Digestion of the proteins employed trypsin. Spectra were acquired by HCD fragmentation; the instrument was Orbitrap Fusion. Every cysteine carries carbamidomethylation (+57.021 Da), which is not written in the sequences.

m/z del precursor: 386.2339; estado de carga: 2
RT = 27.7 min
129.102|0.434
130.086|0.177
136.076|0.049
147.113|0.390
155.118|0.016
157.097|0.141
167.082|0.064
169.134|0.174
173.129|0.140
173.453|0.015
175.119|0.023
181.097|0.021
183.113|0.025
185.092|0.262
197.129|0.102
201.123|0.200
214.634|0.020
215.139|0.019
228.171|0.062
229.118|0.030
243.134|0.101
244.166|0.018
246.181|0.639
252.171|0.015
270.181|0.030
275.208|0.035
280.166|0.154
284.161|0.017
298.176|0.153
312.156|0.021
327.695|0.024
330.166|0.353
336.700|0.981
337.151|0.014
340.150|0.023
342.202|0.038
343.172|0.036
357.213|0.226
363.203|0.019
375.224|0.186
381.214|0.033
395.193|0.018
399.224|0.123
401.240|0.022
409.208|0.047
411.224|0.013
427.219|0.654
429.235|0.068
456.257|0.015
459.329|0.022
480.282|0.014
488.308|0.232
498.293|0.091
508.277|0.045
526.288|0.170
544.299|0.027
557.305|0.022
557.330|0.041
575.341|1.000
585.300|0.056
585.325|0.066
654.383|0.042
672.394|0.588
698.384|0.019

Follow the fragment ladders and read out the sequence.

Precursor m/z = 386.2339, charge = 2+, neutral mass = 770.453 Da.

y ladder from the C-terminus, baseline water + proton = 19.018:
y1 147.113: +128.095 = K
y2 246.181: +99.068 = V
y3 375.224: +129.043 = E
y4 488.308: +113.084 = L/I
y5 575.341: +87.033 = S
y6 672.394: +97.053 = P
What remains between the final y ion and the whole peptide (MH+)? 99.07 = V

Here is the b series, read from the N-terminus and starting from a proton (1.007):
b2 197.129: +196.122 = a gap that fits P + V (order open)
b3 284.161: +87.032 = S
b5 526.288: +242.127 = a gap that fits E + L/I, or K + N (order open)
How far from the last b ion to MH+ minus water? 227.16 = a gap that fits K + V (order open)

Answer: the peptide is VPSIEVK, with calculated mass 770.454 Da. Note that the steps do not separate L from I.

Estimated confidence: confident
What each peak is:
* 129.10 = y1-H2O
* 130.09 = y1-NH3
* 147.11 = y1
* 157.10 = PS-CO internal
* 167.08 = PS-H2O internal
* 169.13 = a2
* 173.13 = SI-CO internal
* 183.11 = SI-H2O internal
* 185.09 = PS internal
* 197.13 = b2
* 201.12 = SI internal
* 215.14 = IE-CO internal
* 228.17 = y2-H2O
* 229.12 = EV internal
* 243.13 = IE internal
* 246.18 = y2
* 280.17 = PSI-H2O internal
* 284.16 = b3
* 298.18 = PSI internal
* 312.16 = SIE-H2O internal
* 327.70 = y6-H2O(2+)
* 330.17 = SIE internal
* 336.70 = y6(2+)
* 342.20 = IEV internal
* 357.21 = y3-H2O
* 375.22 = y3
* 427.22 = PSIE internal
* 429.24 = SIEV internal
* 488.31 = y4
* 498.29 = a5
* 508.28 = b5-H2O
* 526.29 = b5
* 557.33 = y5-H2O
* 575.34 = y5
* 654.38 = y6-H2O
* 672.39 = y6